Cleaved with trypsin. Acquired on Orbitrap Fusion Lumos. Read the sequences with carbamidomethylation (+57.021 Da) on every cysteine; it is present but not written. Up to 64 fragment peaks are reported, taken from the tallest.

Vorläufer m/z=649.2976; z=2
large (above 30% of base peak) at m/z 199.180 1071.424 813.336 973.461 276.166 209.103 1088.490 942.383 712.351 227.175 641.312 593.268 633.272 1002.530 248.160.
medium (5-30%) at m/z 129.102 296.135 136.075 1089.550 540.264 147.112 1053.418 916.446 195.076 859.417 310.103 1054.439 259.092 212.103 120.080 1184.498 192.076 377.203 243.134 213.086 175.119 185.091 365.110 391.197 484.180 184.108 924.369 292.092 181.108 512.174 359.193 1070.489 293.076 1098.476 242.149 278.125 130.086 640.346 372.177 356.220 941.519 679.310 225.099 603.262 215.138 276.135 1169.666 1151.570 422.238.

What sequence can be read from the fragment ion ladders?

The neutral mass calculated from the precursor m/z 649.2976 and charge 2+ is 1296.581 Da.

y ions read from the C-terminal end; the starting point is water plus a proton (19.018):
y1 175.119: +156.101 = R
y2 276.166: +101.047 = T
y3 391.197: +115.031 = D
y ion 813.336: +422.139 = a gap, not read here
y ion 942.383: +129.047 = E
y ion 1071.424: +129.041 = E
y ion 1184.498: +113.074 = L/I
What remains between the final y ion and the whole peptide (MH+)? 113.09 = L/I

b series (read from the N-terminus; start 1.007, a proton):
b2 227.175: +226.168 = tentatively L/I + L/I
b3 356.220: +129.045 = E

That gives LLEE(422.139 Da)DTR; these steps do not settle the rest. Each L may be isoleucine.

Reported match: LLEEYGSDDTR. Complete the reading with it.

The gap of 422.139 is YGSD, calculated 422.144.
Whole peptide: calculated 1296.583 Da, measured 1296.581.

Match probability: 99%
Assigned peaks:
ion	m/z
Imm-Y	136.075
y1	175.119
a2	199.180
b2	227.175
y2	276.166
b3	356.220
LEE internal	372.177
y3	391.197
y7	813.336
y8-H2O	924.369
y8	942.383
y9-H2O	1053.418
y9	1071.424
y10	1184.498
Probable co-eluting peptide: NPDGGFATYETK [z=2] - y1 147.112, b2 212.103, y2 248.160, y3 377.203, y4 540.264, y5 641.312, y6 712.351, y7 859.417, y8 916.446, y9 973.461, y10 1088.490